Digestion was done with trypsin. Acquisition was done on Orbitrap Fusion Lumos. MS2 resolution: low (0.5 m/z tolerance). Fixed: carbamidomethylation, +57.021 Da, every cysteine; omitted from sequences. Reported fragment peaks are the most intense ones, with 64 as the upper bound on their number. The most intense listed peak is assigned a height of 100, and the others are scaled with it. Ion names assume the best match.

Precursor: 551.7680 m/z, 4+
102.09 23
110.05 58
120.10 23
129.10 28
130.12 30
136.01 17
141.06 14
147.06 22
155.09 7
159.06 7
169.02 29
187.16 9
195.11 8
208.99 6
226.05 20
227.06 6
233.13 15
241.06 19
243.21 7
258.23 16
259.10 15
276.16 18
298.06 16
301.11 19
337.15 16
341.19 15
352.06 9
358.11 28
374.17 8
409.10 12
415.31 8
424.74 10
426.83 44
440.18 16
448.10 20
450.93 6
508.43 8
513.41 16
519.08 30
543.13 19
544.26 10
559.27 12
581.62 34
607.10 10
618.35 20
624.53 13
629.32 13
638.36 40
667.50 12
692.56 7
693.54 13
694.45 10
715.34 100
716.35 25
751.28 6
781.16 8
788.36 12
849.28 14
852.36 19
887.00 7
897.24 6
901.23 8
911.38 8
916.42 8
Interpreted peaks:
715.34 y6
110.05 imm. H
426.83 y7 2+
638.36 y10 2+
581.62 y9 2+
169.02 b2-H2O
129.10 y1-H2O
358.11 y3-NH3 or y6 2+
716.35 y6 isotope
120.10 imm. F
102.09 a1
147.06 y1
618.35 y5
852.36 y7
276.16 y2
136.01 imm. Y
298.06 b3-H2O
788.36 a7
187.16 b2
911.38 b8-H2O
508.43 y8 2+
692.56 y17 3+
159.06 a2
Proposed peptide: EGEEENKILFYHPNEVEK (0.99)
Chemical formula: C98H146N24O34
Calculated monoisotopic mass: 2203.0433 Da
Error: -0.2 ppm
Share of listed intensity explained: 53%
Cleavages seen: 10 of 17
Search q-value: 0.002
Measured neutral mass: 2203.043 Da
Residues whose order the peaks leave open: E3-I8, N14-V16